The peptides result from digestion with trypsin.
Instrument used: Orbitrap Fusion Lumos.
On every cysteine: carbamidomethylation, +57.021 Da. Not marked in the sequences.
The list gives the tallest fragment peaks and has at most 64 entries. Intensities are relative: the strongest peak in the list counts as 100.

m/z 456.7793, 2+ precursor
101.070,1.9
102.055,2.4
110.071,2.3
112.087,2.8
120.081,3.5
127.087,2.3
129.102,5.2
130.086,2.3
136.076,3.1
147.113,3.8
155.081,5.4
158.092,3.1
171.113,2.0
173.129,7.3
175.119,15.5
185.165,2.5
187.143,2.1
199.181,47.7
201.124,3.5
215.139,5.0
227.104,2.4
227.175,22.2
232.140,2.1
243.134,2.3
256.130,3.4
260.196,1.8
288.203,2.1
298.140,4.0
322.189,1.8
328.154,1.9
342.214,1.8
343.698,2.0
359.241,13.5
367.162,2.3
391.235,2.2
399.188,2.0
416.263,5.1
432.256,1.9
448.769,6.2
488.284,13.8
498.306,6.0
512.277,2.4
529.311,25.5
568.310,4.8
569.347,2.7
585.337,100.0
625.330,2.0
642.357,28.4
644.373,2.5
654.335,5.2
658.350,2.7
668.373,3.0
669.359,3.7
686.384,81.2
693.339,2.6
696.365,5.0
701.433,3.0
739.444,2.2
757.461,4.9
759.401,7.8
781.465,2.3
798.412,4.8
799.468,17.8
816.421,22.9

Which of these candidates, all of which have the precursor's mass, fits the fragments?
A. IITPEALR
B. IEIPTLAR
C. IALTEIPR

Best fit: A
Matches (b and y ions) = 9 for A, 4 for B and 2 for C.

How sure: confident
Identified fragments: 585.337: y(5), 686.384: y(6), 199.181: a(2), 227.175: b(2), 799.468: y(7), 175.119: y(1), 488.284: y(4), 359.241: y(3), 215.139: internal IT, 568.310: y(5)-NH3, 298.140: internal PEA, 669.359: y(6)-NH3, 158.092: y(1)-NH3, 668.373: y(6)-H2O, 112.087: imm. R-NH3, 102.055: imm. E, 227.104: internal PE, 781.465: y(7)-H2O, 391.235: y(7)-H2O(2+), 288.203: y(2), 187.143: internal IT-CO, 343.698: y(6)(2+), 399.188: internal TPEA, 328.154: internal TPE, 342.214: y(3)-NH3
Another precursor seems to contribute: RILDALGR, 2+, precursor 457.28. Ions: 232.140: y(2), 416.263: y(4), 498.306: b(4), 644.373: y(6), 739.444: b(7), 757.461: y(7)